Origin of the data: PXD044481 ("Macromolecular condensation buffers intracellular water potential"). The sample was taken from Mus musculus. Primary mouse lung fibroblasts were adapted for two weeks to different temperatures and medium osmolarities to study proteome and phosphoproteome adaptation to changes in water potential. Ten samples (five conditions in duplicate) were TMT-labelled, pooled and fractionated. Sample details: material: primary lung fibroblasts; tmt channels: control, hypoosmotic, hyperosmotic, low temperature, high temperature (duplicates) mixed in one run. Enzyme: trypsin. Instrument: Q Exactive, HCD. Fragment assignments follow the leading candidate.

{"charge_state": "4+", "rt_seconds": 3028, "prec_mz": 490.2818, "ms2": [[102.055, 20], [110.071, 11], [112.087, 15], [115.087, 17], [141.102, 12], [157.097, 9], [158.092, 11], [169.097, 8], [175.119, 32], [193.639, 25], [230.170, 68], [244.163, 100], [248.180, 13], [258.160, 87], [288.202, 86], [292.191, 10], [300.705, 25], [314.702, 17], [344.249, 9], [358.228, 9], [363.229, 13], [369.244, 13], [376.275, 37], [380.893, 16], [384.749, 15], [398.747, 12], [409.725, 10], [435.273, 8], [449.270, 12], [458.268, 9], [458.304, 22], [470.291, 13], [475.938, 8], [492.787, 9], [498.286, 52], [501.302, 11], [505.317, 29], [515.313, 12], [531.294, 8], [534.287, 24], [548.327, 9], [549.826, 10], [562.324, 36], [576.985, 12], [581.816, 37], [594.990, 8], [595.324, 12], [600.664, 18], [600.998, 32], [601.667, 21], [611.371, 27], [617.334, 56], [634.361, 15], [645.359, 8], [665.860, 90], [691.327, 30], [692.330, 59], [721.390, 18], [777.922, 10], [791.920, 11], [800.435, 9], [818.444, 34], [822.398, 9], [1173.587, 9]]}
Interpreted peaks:
m/z 102.055: imm(E)
m/z 112.087: imm(R-NH3)
m/z 141.102: internal-PA-CO
m/z 169.097: internal-PA
m/z 193.639: b_1^2+
m/z 230.170: cleaved tag
m/z 258.160: b_2^2+
m/z 314.702: b_3^2+
m/z 363.229: b_4^2+
m/z 376.275: y_1
m/z 380.893: b_8^3+
m/z 398.747: b_5^2+
m/z 409.725: y_5^2+
m/z 449.270: b_6^2+
m/z 492.787: b_7^2+
m/z 498.286: b_2-NH3
m/z 505.317: y_2
m/z 515.313: b_2
m/z 531.294: y_7^2+
m/z 562.324: b_8-NH3^2+
m/z 581.816: y_8^2+
m/z 611.371: b_3-NH3
m/z 617.334: y_9^2+
m/z 634.361: y_3
m/z 665.860: y_10^2+
m/z 721.390: y_4
m/z 777.922: y_12-H2O^2+
m/z 791.920: b_12^2+
m/z 800.435: y_5-H2O
m/z 818.444: y_5
Matches:
1. [TMT6plex]-REIPATSRPSEEK[TMT6plex], secure, 99%
Modifications: a TMT 6/10/11-plex tag on the N-terminus and a TMT 6/10/11-plex tag on K13
Calculated mass: 1957.0998 Da
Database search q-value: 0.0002
Taxon: Mus musculus
Neutral mass: 1957.098 Da